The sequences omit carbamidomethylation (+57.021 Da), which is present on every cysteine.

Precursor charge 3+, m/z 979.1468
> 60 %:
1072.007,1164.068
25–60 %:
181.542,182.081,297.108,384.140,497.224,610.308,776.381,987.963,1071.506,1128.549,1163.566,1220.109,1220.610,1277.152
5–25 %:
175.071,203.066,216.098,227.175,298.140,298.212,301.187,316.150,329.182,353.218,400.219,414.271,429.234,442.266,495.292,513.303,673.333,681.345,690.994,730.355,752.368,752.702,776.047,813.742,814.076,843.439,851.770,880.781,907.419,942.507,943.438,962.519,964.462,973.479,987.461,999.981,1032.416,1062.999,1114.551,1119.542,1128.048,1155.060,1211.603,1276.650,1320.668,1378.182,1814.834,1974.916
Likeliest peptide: SGALLACGIVNSGVRNECDPALALLSDY, probability 99%
PTMs: only the fixed ones
Monoisotopic mass: 2934.4215 Da
Precursor error: -1.0 ppm
Explained intensity: 79%
Backbone bonds with an ion: 16 of 27
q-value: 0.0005
Protein: 26S proteasome non-ATPase regulatory subunit 2 (PSMD2, Q13200)
Taxon: Homo sapiens
Peptide ends: one end was not made by the enzyme
Interpreted peaks: {"int. SD-CO": 175.071, "y1": 182.081, "int. SD": 203.066, "b3": 216.098, "int. LL": 227.175, "y2": 297.108, "int. LSD-H2O": 298.140, "int. ALL": 298.212, "a4": 301.187, "int. LSD": 316.150, "b4": 329.182, "int. PALA": 353.218, "y3": 384.140, "a5": 414.271, "int. LLSD": 429.234, "b5": 442.266, "b6-H2O": 495.292, "y4": 497.224, "b6": 513.303, "y5": 610.308, "b7": 673.333, "y6": 681.345, "b8": 730.355, "b9": 843.439, "b10": 942.507, "y9": 962.519, "prec-NH3^3": 973.479, "b19^2": 987.461, "b19^2 M+1": 987.963, "b21-NH3^2": 1062.999, "b21^2": 1071.506, "b21^2 M+1": 1072.007, "b22-NH3^2": 1119.542, "b22^2": 1128.048, "b22^2 M+1": 1128.549, "b23-NH3^2": 1155.060, "b23^2": 1163.566, "b23^2 M+1": 1164.068, "b24-NH3^2": 1211.603, "b24^2": 1220.109, "b24^2 M+1": 1220.610, "b25^2": 1276.650, "b25^2 M+1": 1277.152}

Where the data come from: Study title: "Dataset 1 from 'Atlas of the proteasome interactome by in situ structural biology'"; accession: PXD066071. Origin (species): Homo sapiens. The sample: treatment: in situ SDA crosslinking with UV; fraction: SEC fraction 5. Digest: trypsin. The instrument was Orbitrap Eclipse.